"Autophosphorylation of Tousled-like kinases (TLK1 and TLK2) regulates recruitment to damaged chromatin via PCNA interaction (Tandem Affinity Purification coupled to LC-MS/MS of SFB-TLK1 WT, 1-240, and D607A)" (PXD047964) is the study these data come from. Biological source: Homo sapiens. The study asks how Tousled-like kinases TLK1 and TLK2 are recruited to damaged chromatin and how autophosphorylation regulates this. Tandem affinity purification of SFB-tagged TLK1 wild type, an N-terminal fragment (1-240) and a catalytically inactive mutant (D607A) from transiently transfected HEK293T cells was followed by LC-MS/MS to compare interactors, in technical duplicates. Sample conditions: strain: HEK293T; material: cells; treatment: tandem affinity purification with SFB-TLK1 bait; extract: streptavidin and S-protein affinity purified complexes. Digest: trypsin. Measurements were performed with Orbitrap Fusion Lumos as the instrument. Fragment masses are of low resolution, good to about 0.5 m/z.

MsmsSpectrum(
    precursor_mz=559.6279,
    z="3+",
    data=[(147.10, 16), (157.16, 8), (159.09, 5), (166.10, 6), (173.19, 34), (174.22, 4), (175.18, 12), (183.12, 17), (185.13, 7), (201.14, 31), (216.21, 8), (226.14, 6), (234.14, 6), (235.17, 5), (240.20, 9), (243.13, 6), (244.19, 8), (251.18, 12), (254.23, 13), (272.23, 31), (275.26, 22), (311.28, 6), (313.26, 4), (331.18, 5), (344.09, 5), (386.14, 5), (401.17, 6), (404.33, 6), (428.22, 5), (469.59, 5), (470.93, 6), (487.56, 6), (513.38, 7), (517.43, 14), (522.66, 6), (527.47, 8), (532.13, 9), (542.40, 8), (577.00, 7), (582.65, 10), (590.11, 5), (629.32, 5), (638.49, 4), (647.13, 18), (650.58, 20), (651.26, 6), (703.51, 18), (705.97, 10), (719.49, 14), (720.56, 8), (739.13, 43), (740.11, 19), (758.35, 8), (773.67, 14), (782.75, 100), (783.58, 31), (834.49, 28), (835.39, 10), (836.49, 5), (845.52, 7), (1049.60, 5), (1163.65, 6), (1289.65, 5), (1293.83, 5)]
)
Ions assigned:
m/z 782.75: y14++
m/z 739.13: y13++
m/z 173.19: a2
m/z 272.23: b3
m/z 201.14: b2
m/z 834.49: y7
m/z 275.26: y2
m/z 647.13: y11++
m/z 703.51: y12++
m/z 183.12: b2-H2O
m/z 147.10: y1
m/z 773.67: y14-H2O++
m/z 517.43: y4
m/z 719.49: y6
m/z 254.23: b3-H2O
m/z 835.39: y7 isotope
m/z 582.65: y10++
m/z 244.19: a3
m/z 720.56: y6 isotope
m/z 1163.65: y10
m/z 470.93: b9-H2O++
m/z 404.33: y3
m/z 1049.60: y9
First choice: ISALENSKN(deam)SDLEKK - 95%
Modifications: deamidation on N9
Calculated monoisotopic mass: 1675.8628 Da
Precursor mass error: -0.6 ppm
Share of listed intensity explained: 60%
Backbone bonds with an ion: 12 of 14
Source protein: Serine/threonine-protein kinase tousled-like 2 (TLK2, Q86UE8)
Residues: 217-231
Taxon: Homo sapiens